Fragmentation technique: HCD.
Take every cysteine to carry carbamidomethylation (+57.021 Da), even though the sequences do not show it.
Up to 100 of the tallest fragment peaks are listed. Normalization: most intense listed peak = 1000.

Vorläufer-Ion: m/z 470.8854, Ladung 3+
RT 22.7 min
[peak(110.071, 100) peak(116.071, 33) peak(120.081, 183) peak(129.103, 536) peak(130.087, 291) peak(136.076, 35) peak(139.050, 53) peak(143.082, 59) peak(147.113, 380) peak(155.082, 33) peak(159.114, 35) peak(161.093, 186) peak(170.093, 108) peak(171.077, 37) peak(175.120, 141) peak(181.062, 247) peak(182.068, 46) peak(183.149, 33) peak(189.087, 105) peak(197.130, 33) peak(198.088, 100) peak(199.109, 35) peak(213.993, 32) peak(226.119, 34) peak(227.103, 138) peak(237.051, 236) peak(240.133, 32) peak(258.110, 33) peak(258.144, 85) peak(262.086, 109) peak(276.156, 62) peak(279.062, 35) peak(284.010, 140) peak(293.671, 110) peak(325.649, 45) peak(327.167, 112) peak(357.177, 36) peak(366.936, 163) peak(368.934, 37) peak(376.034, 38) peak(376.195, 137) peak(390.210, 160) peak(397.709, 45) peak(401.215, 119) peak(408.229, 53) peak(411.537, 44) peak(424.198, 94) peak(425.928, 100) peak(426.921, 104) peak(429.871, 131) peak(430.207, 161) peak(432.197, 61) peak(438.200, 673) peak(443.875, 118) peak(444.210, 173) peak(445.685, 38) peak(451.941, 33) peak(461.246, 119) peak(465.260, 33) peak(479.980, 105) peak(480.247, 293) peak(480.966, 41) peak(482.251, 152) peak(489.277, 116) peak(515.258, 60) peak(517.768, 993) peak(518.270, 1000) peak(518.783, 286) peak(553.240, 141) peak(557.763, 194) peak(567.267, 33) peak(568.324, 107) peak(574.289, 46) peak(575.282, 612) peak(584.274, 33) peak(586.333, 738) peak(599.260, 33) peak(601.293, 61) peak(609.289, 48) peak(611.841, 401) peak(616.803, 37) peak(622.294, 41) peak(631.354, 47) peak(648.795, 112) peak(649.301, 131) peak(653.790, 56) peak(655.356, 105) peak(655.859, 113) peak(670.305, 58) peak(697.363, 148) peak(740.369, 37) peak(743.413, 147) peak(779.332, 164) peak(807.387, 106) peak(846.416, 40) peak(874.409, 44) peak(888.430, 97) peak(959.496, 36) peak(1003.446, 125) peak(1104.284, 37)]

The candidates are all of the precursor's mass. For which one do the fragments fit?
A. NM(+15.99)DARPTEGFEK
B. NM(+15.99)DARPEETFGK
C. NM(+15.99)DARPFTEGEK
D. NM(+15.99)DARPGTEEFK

Candidate A: NM(+15.99)DARPTEGFEK. Matches (b and y ions) = 10 for A, 7 for B, 8 for C and 8 for D.

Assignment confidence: near certain, 99%
Peaks accounted for:
120.081	immonium F
129.103	y1-H2O
130.087	y1-NH3
147.113	y1
198.088	b2-CH4SO
258.144	y2-H2O
262.086	b2
276.156	y2
480.247	y4
482.251	y8²⁺
517.768	y9²⁺
518.270	y9²⁺+i
575.282	y10²⁺
609.289	y5
616.803	y11-CH4SO²⁺
648.795	y11²⁺
649.301	y11²⁺+i
807.387	y7